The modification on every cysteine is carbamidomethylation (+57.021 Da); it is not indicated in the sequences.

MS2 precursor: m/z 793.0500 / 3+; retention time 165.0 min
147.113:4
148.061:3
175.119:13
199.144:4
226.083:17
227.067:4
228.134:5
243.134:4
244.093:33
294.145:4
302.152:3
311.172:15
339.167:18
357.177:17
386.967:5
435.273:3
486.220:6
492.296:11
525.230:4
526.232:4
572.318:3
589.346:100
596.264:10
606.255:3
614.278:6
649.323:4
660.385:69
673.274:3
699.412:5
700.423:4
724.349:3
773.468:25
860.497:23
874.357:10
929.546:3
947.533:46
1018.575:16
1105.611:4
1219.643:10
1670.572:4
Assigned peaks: y1 = 175.12, b2-H2O = 226.08, b2-NH3 = 227.07, internal NI = 228.13, internal IE = 243.13, b2 = 244.09, internal PGF = 302.15, b3-H2O = 339.17, b3 = 357.18, y3 = 435.27, b4 = 486.22, y4 = 492.30, b5-H2O = 525.23, y5-NH3 = 572.32, y5 = 589.35, b6-H2O = 596.26, b6 = 614.28, y6 = 660.39, y7 = 773.47, y8 = 860.50, y9 = 947.53, y10 = 1018.58, y11 = 1105.61, y12 = 1219.64
Top hit: ENIEGAQDATENSASSLAPGFIR, probability 99%
Modifications: none
Chemical formula: C99H157N29O39
Theoretical neutral mass: 2376.1193 Da
Intensity explained: 85%
Bonds covered: 15 of 22
Measured neutral mass: 2376.128 Da

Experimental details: Derived from Homo sapiens. Experimental condition: strain: HEK293T; material: cells; method: Q Exactive, data-dependent MS/MS. enzyme=trypsin. The data were collected using HCD fragmentation.